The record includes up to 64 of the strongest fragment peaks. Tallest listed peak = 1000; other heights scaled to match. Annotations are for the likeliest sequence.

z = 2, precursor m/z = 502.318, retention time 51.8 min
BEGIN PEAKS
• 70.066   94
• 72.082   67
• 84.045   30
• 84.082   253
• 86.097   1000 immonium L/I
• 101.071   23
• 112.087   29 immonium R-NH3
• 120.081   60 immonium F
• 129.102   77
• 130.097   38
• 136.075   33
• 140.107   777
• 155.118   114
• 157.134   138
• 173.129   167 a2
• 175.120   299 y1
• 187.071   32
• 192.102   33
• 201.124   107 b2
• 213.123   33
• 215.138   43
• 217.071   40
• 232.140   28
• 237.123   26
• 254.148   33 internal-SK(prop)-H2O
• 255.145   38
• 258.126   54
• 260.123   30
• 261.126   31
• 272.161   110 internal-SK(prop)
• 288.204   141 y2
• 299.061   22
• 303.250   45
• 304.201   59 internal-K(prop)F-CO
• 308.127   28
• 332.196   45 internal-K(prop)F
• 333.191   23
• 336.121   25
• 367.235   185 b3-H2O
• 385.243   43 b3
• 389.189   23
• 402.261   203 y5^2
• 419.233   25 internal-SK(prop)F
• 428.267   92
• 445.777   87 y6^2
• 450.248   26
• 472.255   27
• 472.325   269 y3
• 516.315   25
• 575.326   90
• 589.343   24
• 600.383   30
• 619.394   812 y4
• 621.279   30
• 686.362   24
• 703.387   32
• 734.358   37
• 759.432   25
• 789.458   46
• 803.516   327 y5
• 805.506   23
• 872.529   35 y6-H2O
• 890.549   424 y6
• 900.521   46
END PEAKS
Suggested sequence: LSK(prop)FK(prop)IR
Posterior probability: 0.90
Other contenders: none
Modifications: propionylation on K3 and propionylation on K5; Formula: C48H82N12O11; Intensity explained: 62%; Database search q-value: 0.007; Protein's organism: Homo sapiens; Neutral mass: 1002.621 Da; Order not shown by the fragments: none

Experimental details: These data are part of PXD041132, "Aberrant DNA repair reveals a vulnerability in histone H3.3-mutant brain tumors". Taxonomy: Homo sapiens. Experimental condition: strain: U2OS; material: cells (histone gel bands from total extract). Enzyme used for proteolysis: trypsin. Instrument used: Q Exactive HF. Fragmentation used: HCD.